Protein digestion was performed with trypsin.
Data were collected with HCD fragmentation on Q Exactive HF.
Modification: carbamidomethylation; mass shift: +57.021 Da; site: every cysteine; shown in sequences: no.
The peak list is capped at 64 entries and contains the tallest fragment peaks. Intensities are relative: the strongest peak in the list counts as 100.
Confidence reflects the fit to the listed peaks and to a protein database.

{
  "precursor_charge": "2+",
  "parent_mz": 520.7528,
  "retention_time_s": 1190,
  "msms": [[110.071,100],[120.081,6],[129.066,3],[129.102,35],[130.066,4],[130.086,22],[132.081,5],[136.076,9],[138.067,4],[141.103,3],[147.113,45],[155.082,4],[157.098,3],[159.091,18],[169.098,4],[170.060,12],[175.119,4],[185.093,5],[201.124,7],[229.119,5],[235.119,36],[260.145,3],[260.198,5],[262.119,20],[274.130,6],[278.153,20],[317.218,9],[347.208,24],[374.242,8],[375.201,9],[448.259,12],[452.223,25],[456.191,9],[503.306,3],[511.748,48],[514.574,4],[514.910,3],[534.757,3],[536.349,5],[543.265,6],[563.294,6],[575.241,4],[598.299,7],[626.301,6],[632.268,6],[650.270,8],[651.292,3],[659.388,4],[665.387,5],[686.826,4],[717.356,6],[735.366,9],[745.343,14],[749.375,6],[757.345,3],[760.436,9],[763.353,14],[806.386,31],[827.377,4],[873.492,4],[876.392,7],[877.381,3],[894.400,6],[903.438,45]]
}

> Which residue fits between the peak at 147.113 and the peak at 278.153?
The match is methionine (M): gap 131.040, residue mass 131.040.

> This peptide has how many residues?
Residue count: 9.

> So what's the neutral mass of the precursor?
With 1.00728 as the proton mass, (m/z − 1.00728) × 2 = 1039.491 Da.

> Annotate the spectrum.
  110.071 imm(H)
  511.748 prec-18(2+)
  147.113 y1
  903.438 y8
  235.119 b2
  129.102 y1-18
  806.386 y7
  452.223 y8(2+)
  130.086 y1-17
  278.153 y2
  159.091 imm(W)
  745.343 b7-18
  763.353 b7
  448.259 y4
  456.191 internal PGWD
  650.270 b6
  274.130 b3-18
  894.400 b8
  155.082 internal PG
  575.241 b5-18
  260.145 y2-18

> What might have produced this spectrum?
HPGWDGIMK - 0.99

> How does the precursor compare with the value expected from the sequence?
Since the calculated m/z is 520.7527, the error works out to +0.1 ppm.

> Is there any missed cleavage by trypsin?
Zero.